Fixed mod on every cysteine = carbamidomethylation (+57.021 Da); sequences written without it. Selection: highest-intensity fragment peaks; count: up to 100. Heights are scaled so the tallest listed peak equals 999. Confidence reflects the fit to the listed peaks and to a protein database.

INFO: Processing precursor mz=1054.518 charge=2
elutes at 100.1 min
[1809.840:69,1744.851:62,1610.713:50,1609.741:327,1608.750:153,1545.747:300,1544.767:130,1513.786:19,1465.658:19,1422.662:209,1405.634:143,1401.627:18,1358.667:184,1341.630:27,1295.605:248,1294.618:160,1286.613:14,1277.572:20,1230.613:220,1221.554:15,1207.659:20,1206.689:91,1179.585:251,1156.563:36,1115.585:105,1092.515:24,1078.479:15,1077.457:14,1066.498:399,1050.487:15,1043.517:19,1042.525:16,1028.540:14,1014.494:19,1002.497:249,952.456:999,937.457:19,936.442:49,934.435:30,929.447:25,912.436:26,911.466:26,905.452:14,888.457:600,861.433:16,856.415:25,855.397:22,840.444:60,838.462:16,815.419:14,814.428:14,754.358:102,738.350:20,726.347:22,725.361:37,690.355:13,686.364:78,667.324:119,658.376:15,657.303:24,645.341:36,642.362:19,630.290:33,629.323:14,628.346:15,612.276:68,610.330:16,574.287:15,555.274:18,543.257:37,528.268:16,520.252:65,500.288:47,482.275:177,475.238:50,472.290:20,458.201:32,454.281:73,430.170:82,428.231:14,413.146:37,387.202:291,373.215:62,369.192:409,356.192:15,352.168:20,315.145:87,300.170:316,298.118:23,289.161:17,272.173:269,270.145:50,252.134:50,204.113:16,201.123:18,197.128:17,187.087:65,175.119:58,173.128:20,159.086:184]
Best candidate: LWSIWQDLNPTSFM[+15.9949]TPR
Assignment confidence: firm, 99%
Theoretical neutral mass: 2107.0197 Da | Matched intensity: 69% | Protein: tyrosinase (SMACR_01459, A0A8S8ZTB1) | Residues: 386-402 | Organism: Sordaria macrospora | Observed mass: 2107.021 Da | Order not fixed by the main ion series: L1-W2
Labelled peaks: 173.128 -> internal-SI-CO; 175.119 -> y1; 201.123 -> internal-SI; 272.173 -> y2; 300.170 -> b2; 315.145 -> internal-WQ; 356.192 -> y3-NH3; 369.192 -> b3-H2O; 373.215 -> y3; 387.202 -> b3; 428.231 -> internal-IWQ; 430.170 -> internal-WQD; 472.290 -> a4; 482.275 -> b4-H2O; 500.288 -> b4; 520.252 -> y4; 543.257 -> internal-IWQD; 667.324 -> y5; 686.364 -> b5; 690.355 -> y6-CH4SO; 754.358 -> y6; 814.428 -> b6; 855.397 -> y7; 861.433 -> y14(2+); 888.457 -> y8-CH4SO; 912.436 -> b7-NH3; 929.447 -> b7; 934.435 -> y8-H2O; 952.456 -> y8; 1002.497 -> y9-CH4SO; 1042.525 -> b8; 1066.498 -> y9; 1115.585 -> y10-CH4SO; 1156.563 -> b9; 1179.585 -> y10; 1230.613 -> y11-CH4SO; 1277.572 -> y11-NH3; 1294.618 -> y11; 1358.667 -> y12-CH4SO; 1405.634 -> y12-NH3; 1422.662 -> y12; 1608.750 -> y13

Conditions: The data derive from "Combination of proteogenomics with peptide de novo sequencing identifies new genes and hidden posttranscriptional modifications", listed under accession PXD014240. Material from Sordaria macrospora was analysed. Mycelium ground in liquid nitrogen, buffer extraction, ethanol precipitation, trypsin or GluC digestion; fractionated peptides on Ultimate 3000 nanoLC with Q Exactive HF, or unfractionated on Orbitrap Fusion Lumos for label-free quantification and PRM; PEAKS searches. Experimental condition: strain: R19027 (wild type); genotype: wild type; genome: PRJNA391581; material: mycelium; time: 7 days; medium: BMM liquid medium; method: trypsin digestion, pH 8. The protease used was trypsin.